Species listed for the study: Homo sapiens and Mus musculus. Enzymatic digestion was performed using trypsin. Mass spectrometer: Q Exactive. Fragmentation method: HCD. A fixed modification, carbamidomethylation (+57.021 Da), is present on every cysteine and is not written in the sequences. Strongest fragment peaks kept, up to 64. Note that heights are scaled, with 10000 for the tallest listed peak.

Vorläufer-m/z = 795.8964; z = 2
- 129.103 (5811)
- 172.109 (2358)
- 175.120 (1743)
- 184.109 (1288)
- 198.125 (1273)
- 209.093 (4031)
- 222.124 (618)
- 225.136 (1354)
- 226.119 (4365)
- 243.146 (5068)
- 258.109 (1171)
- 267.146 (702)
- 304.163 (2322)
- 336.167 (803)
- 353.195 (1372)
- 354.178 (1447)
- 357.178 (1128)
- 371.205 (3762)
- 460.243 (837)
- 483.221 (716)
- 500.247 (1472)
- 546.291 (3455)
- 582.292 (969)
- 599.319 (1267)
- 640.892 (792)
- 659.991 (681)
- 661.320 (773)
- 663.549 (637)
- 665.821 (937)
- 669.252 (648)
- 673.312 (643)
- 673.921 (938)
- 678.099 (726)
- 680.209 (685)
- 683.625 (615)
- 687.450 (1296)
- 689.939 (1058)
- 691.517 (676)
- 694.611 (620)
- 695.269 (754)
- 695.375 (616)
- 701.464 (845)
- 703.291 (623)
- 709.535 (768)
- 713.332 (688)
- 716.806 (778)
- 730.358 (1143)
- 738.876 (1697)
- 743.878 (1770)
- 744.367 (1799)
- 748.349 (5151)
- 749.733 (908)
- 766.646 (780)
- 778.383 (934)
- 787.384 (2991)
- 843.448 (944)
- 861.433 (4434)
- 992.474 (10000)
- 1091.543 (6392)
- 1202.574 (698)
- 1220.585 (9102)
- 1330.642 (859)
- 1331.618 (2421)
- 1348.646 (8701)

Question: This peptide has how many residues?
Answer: Residue count: 13.

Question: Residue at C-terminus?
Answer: R, arginine.

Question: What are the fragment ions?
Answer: 175.120 -> y1, 225.136 -> b2-H2O, 226.119 -> b2-NH3, 243.146 -> b2, 258.109 -> int QE, 304.163 -> y2, 353.195 -> b3-H2O, 354.178 -> b3-NH3, 357.178 -> int QEV, 371.205 -> b3, 483.221 -> b4-NH3, 500.247 -> b4, 546.291 -> y4, 582.292 -> b5-NH3, 599.319 -> b5, 661.320 -> y5, 665.821 -> y11-H2O++, 713.332 -> b6-NH3, 730.358 -> b6, 738.876 -> y12++, 748.349 -> y6, 787.384 -> precursor-NH3++, 843.448 -> b7, 861.433 -> y7, 992.474 -> y8, 1091.543 -> y9, 1202.574 -> y10-H2O, 1220.585 -> y10, 1330.642 -> y11-H2O, 1331.618 -> y11-NH3, 1348.646 -> y11

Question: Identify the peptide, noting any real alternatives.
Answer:
1. NKQEVMISDLEER (99%)

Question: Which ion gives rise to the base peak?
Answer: Identity of m/z 992.474: y8 - the last 8 residues (MISDLEER), charge 1+.

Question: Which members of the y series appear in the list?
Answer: y1, y2, y4, y5, y6, y7, y8, y9, y10, y11 and y12.

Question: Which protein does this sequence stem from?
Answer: Myosin-10 (MYH10, P35580, Homo sapiens), residues 1030 to 1042; it is shared, with other genes numbering 1.

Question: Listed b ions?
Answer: b2, b3, b4, b5, b6 and b7.